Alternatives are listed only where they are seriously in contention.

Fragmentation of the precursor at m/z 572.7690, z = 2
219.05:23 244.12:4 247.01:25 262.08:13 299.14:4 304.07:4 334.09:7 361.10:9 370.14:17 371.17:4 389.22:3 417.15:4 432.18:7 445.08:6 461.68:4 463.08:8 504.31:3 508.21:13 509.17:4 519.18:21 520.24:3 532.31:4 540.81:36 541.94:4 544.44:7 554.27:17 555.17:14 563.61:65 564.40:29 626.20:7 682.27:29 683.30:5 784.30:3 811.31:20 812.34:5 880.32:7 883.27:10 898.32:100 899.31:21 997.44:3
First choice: M(+15.99)VSEYSAVSR [0.99]
Modified residues: oxidation on M1
Monoisotopic mass: 1143.5230 Da
Bond coverage: 8 of 9
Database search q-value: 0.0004
Precursor neutral mass: 1143.523 Da
What each peak is:
219.05 23 a2
244.12 4 y2-H2O
247.01 25 b2
262.08 13 y2
299.14 4 ?
304.07 4 ?
334.09 7 b3
361.10 9 y3
370.14 17 ?
371.17 4 ?
389.22 3 ?
417.15 4 ?
432.18 7 y4
445.08 6 b4-H2O
461.68 4 ?
463.08 8 b4
504.31 3 ?
508.21 13 ?
509.17 4 ?
519.18 21 y5
520.24 3 y5 isotope
532.31 4 ?
540.81 36 ?
541.94 4 ?
544.44 7 ?
554.27 17 ?
555.17 14 ?
563.61 65 precursor-H2O++
564.40 29 ?
626.20 7 b5
682.27 29 y6
683.30 5 y6 isotope
784.30 3 b7
811.31 20 y7
812.34 5 y7 isotope
880.32 7 y8-H2O
883.27 10 b8
898.32 100 y8
899.31 21 y8 isotope
997.44 3 y9

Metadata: Sample details: run type: standard; material: synthetic tryptic peptide pool. Acquired on Orbitrap Fusion ETD with CID. Fragment tolerance: 0.5 m/z. Origin: chemical peptide synthesis.